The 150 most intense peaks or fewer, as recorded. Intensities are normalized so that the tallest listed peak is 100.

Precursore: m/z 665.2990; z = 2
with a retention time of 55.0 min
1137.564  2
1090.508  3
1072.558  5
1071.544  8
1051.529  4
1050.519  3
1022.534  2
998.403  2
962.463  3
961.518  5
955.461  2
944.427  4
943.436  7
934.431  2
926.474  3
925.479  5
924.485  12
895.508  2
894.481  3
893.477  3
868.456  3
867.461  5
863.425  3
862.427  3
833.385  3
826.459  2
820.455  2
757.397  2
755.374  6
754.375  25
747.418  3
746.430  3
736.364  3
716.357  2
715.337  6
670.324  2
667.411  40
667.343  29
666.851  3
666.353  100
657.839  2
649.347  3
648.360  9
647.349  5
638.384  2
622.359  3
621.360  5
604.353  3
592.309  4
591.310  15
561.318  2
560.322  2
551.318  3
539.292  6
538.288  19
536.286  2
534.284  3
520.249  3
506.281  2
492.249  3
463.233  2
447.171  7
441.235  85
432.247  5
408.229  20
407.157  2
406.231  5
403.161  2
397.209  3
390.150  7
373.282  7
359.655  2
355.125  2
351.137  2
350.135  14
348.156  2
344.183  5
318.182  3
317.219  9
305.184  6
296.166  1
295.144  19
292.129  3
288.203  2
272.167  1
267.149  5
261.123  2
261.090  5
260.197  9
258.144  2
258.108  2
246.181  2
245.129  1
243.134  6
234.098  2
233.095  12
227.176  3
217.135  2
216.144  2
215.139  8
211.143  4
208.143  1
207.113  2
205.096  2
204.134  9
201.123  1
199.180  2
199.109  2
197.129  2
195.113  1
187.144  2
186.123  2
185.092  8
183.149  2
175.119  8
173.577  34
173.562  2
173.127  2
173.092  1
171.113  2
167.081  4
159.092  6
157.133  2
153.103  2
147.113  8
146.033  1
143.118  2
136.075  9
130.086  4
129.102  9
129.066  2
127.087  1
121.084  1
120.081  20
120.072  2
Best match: SC[Methylthio]AEFVSGSQLR, 90%
Error: -1.4 ppm
Explained intensity: 8%
Backbone bonds with an ion: 7 of 11
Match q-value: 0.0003
Protein match: ATP synthase peripheral stalk subunit d, mitochondrial (Atp5pd, Q9DCX2)
Residues: 100-111
Neutral mass: 1328.583 Da
Order not fixed by the main ion series: S1-A3, G8-Q10
Explained peaks: 175.12 y1 +R, 288.20 y2 +L, 560.32 y5 +GSQ, 647.35 y6 +S, 746.43 y7 +V, 893.48 y8 +F, 1022.53 y9 +E, 538.29 y10-H2O++, 120.08 imm(F), 121.08 imm(F) isotope, 894.48 y8 isotope

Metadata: Sample origin: Mus musculus. The study compares the lacrimal gland proteome of a mouse model of Sjögren's disease and aqueous-deficient dry eye with wild-type control mice. Lacrimal glands from 38-week-old male NOD-derived NOR/LtJ mice and age- and sex-matched BALB/c controls were analysed by label-free quantitative proteomics. Recorded for this sample: material: lacrimal gland; strain: BALB/c; health: healthy control; time: 38 weeks of age; extract: urea lysate, S-Trap tryptic digest. Protein digestion was performed with trypsin. The peptide ions were fragmented by HCD; the mass spectrometer was Orbitrap Fusion ETD.